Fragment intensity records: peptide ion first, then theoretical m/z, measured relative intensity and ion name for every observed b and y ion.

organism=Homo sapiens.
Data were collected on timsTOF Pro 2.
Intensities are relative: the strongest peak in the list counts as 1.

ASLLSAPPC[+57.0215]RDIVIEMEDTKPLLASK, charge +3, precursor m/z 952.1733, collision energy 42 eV
272.160 0.577 b3
429.276 0.988 y8^2
472.277 0.447 b5
531.350 0.365 y5
543.314 0.306 b6
551.311 0.647 y10^2
584.793 0.118 b11^2
616.831 0.282 y11^2
628.403 0.271 y6
681.353 0.247 y12^2
747.411 0.753 b14^2
756.498 0.129 y7
811.932 1.000 b15^2
857.545 0.447 y8
877.452 0.577 b16^2
972.572 0.294 y9
999.487 0.753 b18^2
1050.011 0.577 b19^2
1101.615 0.741 y10
1156.603 0.600 y20^2
1168.578 0.259 b11
1192.122 0.941 y21^2
1232.656 0.118 y11
1235.638 0.129 y22^2
1275.669 0.129 b23^2
1281.662 0.271 b12
1292.180 0.247 y23^2
1311.188 0.353 b24^2
1361.698 0.141 y12
1380.730 0.118 b13

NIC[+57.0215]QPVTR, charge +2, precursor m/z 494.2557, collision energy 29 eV
276.167 0.536 y2
388.165 0.753 b3
472.288 0.638 y4
516.224 0.855 b4
600.346 1.000 y5
760.377 0.942 y6

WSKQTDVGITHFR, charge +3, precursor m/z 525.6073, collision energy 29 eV
230.127 1.000 y3^2
280.651 0.259 y4^2
322.187 0.554 y2
365.703 0.232 y6^2
373.677 0.956 b6^2
451.722 0.393 b8^2
459.246 0.679 y3
508.264 0.223 b9^2
530.272 0.250 b4
560.294 0.571 y4
673.378 0.196 y5
730.399 0.223 y6
746.347 0.500 b6
829.468 0.179 y7
902.437 0.295 b8
944.495 0.438 y8
1045.542 0.089 y9

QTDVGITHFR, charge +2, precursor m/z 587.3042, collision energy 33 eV
322.187 0.189 y2
459.246 0.566 y3
560.294 1.000 y4
673.378 0.585 y5
730.399 0.755 y6
829.468 0.849 y7
1045.542 0.906 y9

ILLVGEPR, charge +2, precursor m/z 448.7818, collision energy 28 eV
227.175 0.063 b2
272.172 0.532 y2
458.236 0.316 y4
557.304 0.853 y5
670.388 1.000 y6
783.472 0.279 y7

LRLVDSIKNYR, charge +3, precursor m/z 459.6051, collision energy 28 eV
270.192 0.269 b2
338.182 0.423 y2
342.706 0.096 b6^2
383.277 0.231 b3
390.722 0.836 y6^2
452.225 0.750 y3
463.295 0.567 b8^2
482.345 0.635 b4
554.311 0.510 y9^2
580.320 0.615 y4
597.372 1.000 b5
684.404 0.942 b6
693.404 0.423 y5
780.436 0.529 y6
895.463 0.115 y7

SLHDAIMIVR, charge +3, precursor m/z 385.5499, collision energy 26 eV
274.187 0.648 y2
338.182 0.681 b3
387.271 0.901 y3
453.209 0.659 b4
518.312 1.000 y4
524.246 0.714 b5
631.396 0.253 y5
637.330 0.231 b6
817.460 0.472 y7

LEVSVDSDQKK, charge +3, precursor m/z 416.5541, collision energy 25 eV
303.166 0.537 y5^2
342.202 1.000 b3
403.266 0.448 y3
453.730 0.164 y8^2
605.325 0.164 y5
720.352 0.925 y6
906.453 0.164 y8

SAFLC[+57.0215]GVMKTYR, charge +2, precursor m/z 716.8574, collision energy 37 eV
306.145 0.201 b3
419.229 0.237 b4
439.230 0.158 y3
567.325 0.453 y4
579.260 0.072 b5
636.281 0.180 b6
698.365 0.403 y5
797.434 0.317 y6
854.455 0.439 y7
1014.486 1.000 y8
1127.570 0.273 y9
1274.638 0.144 y10

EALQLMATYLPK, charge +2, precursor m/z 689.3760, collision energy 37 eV
201.087 0.352 b2
244.166 0.580 y2
314.171 0.511 b3
357.250 0.250 y3
442.230 0.307 b4
520.313 0.670 y4
555.314 0.261 b5
621.361 0.284 y5
686.354 0.614 b6
692.398 0.750 y6
823.438 1.000 y7
858.439 0.148 b8
936.522 0.489 y8
1064.581 0.273 y9
1177.665 0.284 y10

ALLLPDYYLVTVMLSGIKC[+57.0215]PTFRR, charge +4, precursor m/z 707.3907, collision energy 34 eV
298.213 0.754 b3
482.761 0.516 y7^2
567.814 0.415 y9^2
611.330 0.231 y10^2
667.872 0.077 y11^2
676.389 0.238 y5
733.392 0.200 y12^2
782.926 0.539 y13^2
833.450 1.000 y14^2
882.984 0.085 y15^2
939.526 0.423 y16^2
949.503 0.085 b8
1021.058 0.377 y17^2
1102.590 0.315 y18^2
1160.103 0.177 y19^2
1208.629 0.085 y20^2

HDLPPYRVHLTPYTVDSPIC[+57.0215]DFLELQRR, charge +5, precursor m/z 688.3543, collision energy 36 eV
230.143 0.150 y3^2
253.093 0.170 b2
280.645 0.388 b5^2
331.220 0.156 y2
362.177 0.177 b6^2
407.748 0.245 y6^2
440.227 0.381 b7^2
481.283 1.000 y7^2
489.761 0.075 b8^2
538.796 0.340 y8^2
558.291 0.075 b9^2
614.833 0.252 b10^2
618.811 0.068 y9^2
665.357 0.163 b11^2
675.353 0.252 y10^2
701.405 0.238 y5
723.880 0.075 y11^2
767.396 0.517 y12^2
814.489 0.095 y6
824.909 0.299 y13^2
874.443 0.197 y14^2
879.447 0.156 b7
924.967 0.088 y15^2
952.986 0.224 b16^2
978.516 0.068 b8
1055.025 0.292 y17^2
1236.615 0.068 y9
1426.759 0.068 b12

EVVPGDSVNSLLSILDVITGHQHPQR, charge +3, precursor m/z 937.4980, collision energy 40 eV
229.118 0.094 b2
328.187 0.755 b3
400.230 0.094 y3
425.239 0.311 b4
480.742 0.132 y8^2
537.284 0.453 y9^2
537.289 0.425 y4
665.348 0.104 y5
684.320 0.226 b7
700.873 0.500 y12^2
783.388 0.236 b8
800.931 0.434 y14^2
802.407 0.255 y6
857.473 0.358 y15^2
859.428 0.113 y7
897.431 0.453 b9
914.015 0.321 y16^2
957.531 0.773 y17^2
960.476 0.387 y8
1014.553 0.123 y18^2
1064.087 0.528 y19^2
1073.560 0.425 y9
1107.603 0.406 y20^2
1165.117 0.094 y21^2
1172.628 0.208 y10
1193.627 0.490 y22^2
1210.631 0.141 b12
1242.154 1.000 y23^2
1287.655 0.236 y11
1291.688 0.208 y24^2
1410.747 0.094 b14